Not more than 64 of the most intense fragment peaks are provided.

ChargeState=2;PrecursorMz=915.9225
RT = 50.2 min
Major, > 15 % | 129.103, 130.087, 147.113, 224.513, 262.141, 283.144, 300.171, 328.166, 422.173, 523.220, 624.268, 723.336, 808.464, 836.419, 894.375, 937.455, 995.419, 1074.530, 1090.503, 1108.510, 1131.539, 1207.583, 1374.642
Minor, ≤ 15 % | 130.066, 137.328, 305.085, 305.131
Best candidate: [Formyl]-WLEDQGHTLVTTC[Carbamidomethyl]DK
Conf.: medium
Measured neutral mass: 1829.830 Da
Matched peaks:
328.166,b2
624.268,y5
523.220,y4
147.113,y1
995.419,b8
1131.539,y10
422.173,y3
836.419,y7
300.171,a2
130.087,y1-NH3
262.141,y2
723.336,y6
1074.530,y9
1207.583,b10
1108.510,b9
894.375,b7
1374.642,y12
1090.503,b9-H2O
129.103,y1-H2O

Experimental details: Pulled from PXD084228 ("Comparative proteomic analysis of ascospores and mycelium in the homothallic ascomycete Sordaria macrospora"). The biological material was derived from Sordaria macrospora. Recorded for this sample: genotype: wild type; medium: SWG medium. Cleavage enzyme: trypsin. Peptides were fragmented with HCD and the spectra were recorded on Q Exactive HF.